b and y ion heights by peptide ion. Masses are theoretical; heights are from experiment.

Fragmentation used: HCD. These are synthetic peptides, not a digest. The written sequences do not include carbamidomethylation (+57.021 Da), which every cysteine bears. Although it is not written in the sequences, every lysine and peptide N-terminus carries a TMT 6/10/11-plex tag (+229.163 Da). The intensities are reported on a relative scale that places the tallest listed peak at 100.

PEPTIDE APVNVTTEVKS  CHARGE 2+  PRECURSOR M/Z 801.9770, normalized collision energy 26
(1302.747, 100) "y10+"
(301.207, 80) "b1+"
(749.456, 68) "b10++"
(893.514, 33) "y6+"
(651.877, 24) "y10++"
(792.466, 20) "y5+"
(710.440, 17) "b5+"
(562.376, 16) "y3+"
(1106.625, 15) "y8+"
(463.308, 14) "y2+"
(1041.578, 14) "b8+"
(611.371, 12) "b4+"
(992.583, 11) "y7+"
(1140.646, 11) "b9+"
(497.328, 9) "b3+"
(811.488, 9) "b6+"
(691.419, 8) "y4+"
(912.535, 4) "b7+"
(1205.694, 4) "y9+"
(398.260, 2) "b2+"

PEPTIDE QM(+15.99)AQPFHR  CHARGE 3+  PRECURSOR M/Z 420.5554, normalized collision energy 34
(556.299, 100) "y4+"
(358.229, 64) "b1+"
(505.264, 42) "b2+"
(576.301, 24) "b3+"
(175.119, 22) "y1+"
(278.653, 17) "y4++"
(312.178, 14) "y2+"
(459.246, 14) "y3+"
(704.360, 4) "b4+"
(684.358, 3) "y5+"
(156.593, 2) "y2++"

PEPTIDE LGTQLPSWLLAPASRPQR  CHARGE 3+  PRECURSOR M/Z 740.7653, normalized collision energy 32
(742.466, 100) "b5+"
(939.521, 74) "y17++"
(811.453, 69) "y7+"
(926.551, 45) "b7+"
(739.915, 40) "y13++"
(1023.589, 40) "b17++"
(175.119, 39) "y1+"
(629.382, 39) "b4+"
(406.230, 32) "y7++"
(882.490, 31) "y8+"
(1112.630, 31) "b8+"
(911.010, 30) "y16++"
(343.254, 29) "b1+"
(995.574, 25) "y9+"
(400.230, 24) "y3+"
(1225.714, 20) "b9+"
(441.749, 18) "y8++"
(498.291, 16) "y9++"
(796.457, 16) "y14++"
(647.873, 14) "y11++"
(554.833, 11) "y10++"
(501.323, 8) "b3+"
(860.486, 8) "y15++"
(400.276, 6) "b2+"
(1108.659, 6) "y10+"
(1338.798, 6) "b10+"
(1409.835, 6) "b11+"

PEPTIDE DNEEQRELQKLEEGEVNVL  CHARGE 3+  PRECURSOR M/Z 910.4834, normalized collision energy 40
(345.197, 100) "b1+"
(717.325, 64) "b4+"
(588.283, 57) "b3+"
(231.170, 31) "y2+"
(459.240, 30) "b2+"
(1143.584, 25) "b15++"
(845.384, 19) "b5+"
(1050.552, 16) "b13++"
(501.246, 15) "b6++"
(986.031, 14) "b12++"
(1079.063, 14) "b14++"
(132.102, 13) "y1+"
(686.339, 13) "b9++"
(864.968, 11) "b10++"
(1001.485, 11) "b6+"
(565.767, 9) "b7++"
(921.510, 8) "b11++"
(1371.670, 7) "b9+"
(1250.140, 6) "b17++"
(1193.127, 4) "y18++"
(1243.612, 4) "b8+"
(622.309, 3) "b8++"

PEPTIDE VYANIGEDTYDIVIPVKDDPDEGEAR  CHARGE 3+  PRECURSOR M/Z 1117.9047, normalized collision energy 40
(773.342, 100) "y7+"
(561.263, 49) "y5+"
(677.382, 49) "b4+"
(329.239, 27) "b1+"
(790.466, 27) "b5+"
(246.156, 23) "y2+"
(492.302, 22) "b2+"
(1091.557, 19) "b8+"
(1470.695, 19) "b11+"
(563.339, 18) "b3+"
(432.220, 15) "y4+"
(976.530, 14) "b7+"
(1556.775, 13) "y12+"
(175.119, 12) "y1+"
(847.488, 11) "b6+"
(888.369, 9) "y8+"
(778.891, 8) "y12++"
(1192.605, 6) "b9+"
(676.290, 2) "y6+"
(1355.668, 2) "b10+"
(1360.654, 2) "y10+"
(1583.779, 2) "b12+"
(1669.859, 2) "y13+"
(1682.848, 2) "b13+"
(835.433, 1) "y13++"
(941.510, 1) "y15++"
(1003.396, 1) "y9+"

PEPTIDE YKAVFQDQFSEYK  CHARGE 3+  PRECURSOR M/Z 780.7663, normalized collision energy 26
(655.879, 100) "b7++"
(793.443, 79) "b9++"
(719.908, 64) "b8++"
(755.414, 64) "y4+"
(902.482, 43) "y5+"
(1030.541, 36) "y6+"
(901.480, 29) "b11++"
(534.336, 21) "b5++"
(539.339, 21) "y2+"
(598.366, 21) "b6++"
(836.959, 21) "b10++"
(376.276, 14) "y1+"
(460.802, 14) "b4++"
(668.382, 14) "y3+"
(1145.568, 14) "y7+"
(1420.695, 14) "y9+"
(920.597, 7) "b4+"
(983.012, 7) "b12++"
(1273.626, 7) "y8+"

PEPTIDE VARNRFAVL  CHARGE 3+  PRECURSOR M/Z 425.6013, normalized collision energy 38
(132.102, 100) "y1+"
(278.692, 48) "b3++"
(522.817, 48) "b7++"
(329.239, 44) "b1+"
(413.764, 41) "b5++"
(400.276, 33) "b2+"
(487.298, 26) "b6++"
(231.170, 22) "y2+"
(719.420, 19) "y6+"
(473.783, 15) "y8++"
(335.714, 11) "b4++"
(605.377, 11) "y5+"
(670.420, 7) "b4+"

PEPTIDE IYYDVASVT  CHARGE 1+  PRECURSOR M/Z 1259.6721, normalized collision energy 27
(784.408, 100) "b4+"
(954.513, 82) "b6+"
(883.476, 75) "b5+"
(1041.545, 75) "b7+"
(1140.614, 60) "b8+"
(506.318, 21) "b2+"
(343.254, 20) "b1+"
(669.381, 20) "b3+"
(917.425, 2) "y8+"

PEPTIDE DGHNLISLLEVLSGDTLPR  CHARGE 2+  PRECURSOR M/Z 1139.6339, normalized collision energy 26
(486.303, 100) "y4+"
(1399.779, 72) "y13+"
(879.489, 70) "b6+"
(766.405, 53) "b5+"
(345.197, 45) "b1+"
(1792.964, 36) "b15+"
(1512.863, 34) "y14+"
(653.320, 33) "b4+"
(1199.663, 33) "y11+"
(957.536, 29) "y9+"
(1086.579, 28) "y10+"
(1321.731, 28) "b10+"
(539.278, 27) "b3+"
(858.468, 24) "y8+"
(745.384, 22) "y7+"
(1192.689, 22) "b9+"
(272.172, 21) "y2+"
(1079.605, 20) "b8+"
(966.521, 19) "b7+"
(1312.747, 19) "y12+"
(1934.071, 19) "y18+"
(1739.990, 17) "y16+"
(1625.947, 16) "y15+"
(1533.884, 13) "b12+"
(402.219, 12) "b2+"
(967.539, 12) "y18++"
(385.256, 9) "y3+"
(658.352, 9) "y6+"
(661.369, 9) "b10++"
(175.119, 8) "y1+"
(947.510, 8) "b16++"
(601.330, 7) "y5+"
(939.028, 7) "y17++"
(1004.052, 6) "b17++"
(1877.049, 5) "y17+"
(896.986, 4) "b15++"
(1894.012, 3) "b16+"
(596.848, 2) "b9++"
(810.962, 2) "b13++"
(1052.578, 2) "b18++"

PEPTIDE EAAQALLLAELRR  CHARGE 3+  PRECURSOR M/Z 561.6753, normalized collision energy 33
(700.383, 100) "b5+"
(754.954, 68) "b12++"
(813.467, 65) "b6+"
(175.119, 56) "y1+"
(629.346, 43) "b4+"
(644.384, 33) "y5+"
(222.656, 28) "y3++"
(757.468, 28) "y6+"
(926.551, 24) "b7+"
(662.907, 23) "y12++"
(501.287, 20) "b3+"
(870.552, 16) "y7+"
(435.780, 15) "y7++"
(379.238, 14) "y6++"
(573.347, 10) "y4+"
(444.304, 9) "y3+"
(359.213, 8) "b1+"
(430.250, 8) "b2+"
(331.220, 7) "y2+"
(492.322, 7) "y8++"
(322.696, 6) "y5++"
(1039.635, 6) "b8+"
(527.840, 5) "y9++"
(591.870, 5) "y10++"
(1239.715, 5) "b10+"
(983.636, 2) "y8+"
(1110.672, 2) "b9+"
(287.177, 1) "y4++"

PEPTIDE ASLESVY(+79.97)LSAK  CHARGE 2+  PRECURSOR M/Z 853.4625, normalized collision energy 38
(376.276, 100) "y1+"
(388.239, 94) "b2+"
(630.366, 90) "b4+"
(301.207, 88) "b1+"
(534.345, 76) "y3+"
(717.398, 61) "b5+"
(447.313, 54) "y2+"
(501.323, 52) "b3+"
(816.466, 43) "b6+"
(647.429, 34) "y4+"
(890.459, 29) "y5+"
(1059.496, 24) "b7+"
(1076.559, 23) "y7+"
(989.527, 11) "y6+"
(1172.580, 8) "b8+"
(1405.718, 7) "y10+"
(1205.602, 5) "y8+"
(1318.686, 4) "y9+"
(1259.612, 3) "b9+"
(1330.649, 3) "b10+"

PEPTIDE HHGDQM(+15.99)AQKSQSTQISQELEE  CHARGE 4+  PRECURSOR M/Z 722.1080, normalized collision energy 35
(680.342, 100) "b14+++"
(148.060, 62) "y1+"
(476.219, 38) "b6++"
(574.963, 38) "b11+++"
(637.656, 34) "b13+++"
(718.037, 28) "b15+++"
(1020.010, 28) "b14++"
(367.229, 24) "b1+"
(402.701, 24) "b5++"
(503.266, 24) "b9+++"
(603.974, 24) "b12+++"
(676.336, 24) "b4+"
(754.396, 24) "b9++"
(504.288, 21) "b2+"
(575.767, 21) "b8++"
(747.048, 21) "b16+++"
(277.103, 17) "y2+"
(511.737, 17) "b7++"
(532.277, 17) "b10+++"
(861.941, 17) "b11++"
(338.672, 14) "b4++"
(797.912, 14) "b10++"
(561.310, 10) "b3+"
(832.748, 10) "b18+++"
(955.981, 10) "b13++"
(390.187, 7) "y3+"
(789.734, 7) "b17+++"
(1076.552, 7) "b15++"

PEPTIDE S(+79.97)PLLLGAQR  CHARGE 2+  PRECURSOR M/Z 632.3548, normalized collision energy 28
(397.169, 100) "b1+"
(867.541, 93) "y8+"
(175.119, 17) "y1+"
(544.320, 16) "y5+"
(431.236, 12) "y4+"
(720.389, 12) "b4+"
(657.404, 9) "y6+"
(607.305, 8) "b3+"
(833.474, 8) "b5+"
(961.532, 4) "b7+"
(1089.591, 4) "b8+"
(890.495, 3) "b6+"
(303.178, 2) "y2+"
(374.215, 2) "y3+"
(770.488, 1) "y7+"